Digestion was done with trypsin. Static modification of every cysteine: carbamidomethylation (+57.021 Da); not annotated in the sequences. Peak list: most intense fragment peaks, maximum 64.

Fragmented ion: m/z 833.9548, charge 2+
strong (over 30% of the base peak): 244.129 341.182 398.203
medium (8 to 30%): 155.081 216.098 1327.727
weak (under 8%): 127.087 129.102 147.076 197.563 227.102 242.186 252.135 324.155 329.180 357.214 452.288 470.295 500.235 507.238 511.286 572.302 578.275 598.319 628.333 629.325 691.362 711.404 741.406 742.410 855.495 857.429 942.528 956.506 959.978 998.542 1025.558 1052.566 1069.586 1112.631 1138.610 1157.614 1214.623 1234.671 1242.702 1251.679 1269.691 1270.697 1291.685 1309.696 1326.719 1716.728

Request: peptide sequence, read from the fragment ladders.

A precursor at m/z 833.9548 with charge 2+ means a neutral mass of 1665.895 Da.

With water plus a proton (19.018) as the starting point, the y ladder from the C-terminus reads:
y1 147.076: +128.058 = Q
y2 244.129: +97.053 = P
y3 341.182: +97.053 = P
y4 398.203: +57.021 = G
y5 511.286: +113.083 = L/I
y6 598.319: +87.033 = S
y7 711.404: +113.085 = L/I
Intact peptide (MH+) less the final y ion: 955.50 = an open gap

b ions, from the N-terminus, starting at a proton (1.007):
b2 216.098: +215.091 = perhaps N + T, or Q + S (order unknown)
b3 329.180: +113.082 = L/I
b5 572.302: +243.122 = perhaps D + K, or R + S (order unknown)
b6 629.325: +57.023 = G
b7 742.410: +113.085 = L/I
b8 857.429: +115.019 = D
b9 956.506: +99.077 = V
b10 1069.586: +113.080 = L/I
b12 1269.691: +200.105 = perhaps L/I + S, or T + V (order unknown)
b13 1326.719: +57.028 = G
Subtracting water and the last b ion from MH+: 322.17 = an open gap

These steps get as far as <215.091>L<243.122>GLDVLSLGPPQ, leaving the gaps open. Each L may be isoleucine.

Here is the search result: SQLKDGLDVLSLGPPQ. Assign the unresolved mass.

215.091 = SQ (calculated 215.091)
243.122 = KD (calculated 243.122)
Peptide mass: 1665.894 Da (calculated).

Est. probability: 0.99
Peak identities:
147.08,y1
244.13,y2
341.18,y3
398.20,y4
511.29,y5
598.32,y6
711.40,y7
216.10,b2
329.18,b3
572.30,b5
629.33,b6
742.41,b7
857.43,b8
956.51,b9
1069.59,b10
1269.69,b12
1326.72,b13
227.10,y2-NH3
324.16,y3-NH3
1052.57,b10-NH3
1138.61,b11-H2O
1251.68,b12-H2O
1309.70,b13-NH3
127.09,internal GP-CO
155.08,internal GP
242.19,internal LK
252.14,internal GPP
Probably mixed in: LDKLISELEGKDLNELIAEGSSK, charge 3, m/z 834.45; its peaks: b3 357.21, b4 470.30, y5 507.24, y6 578.28, y7 691.36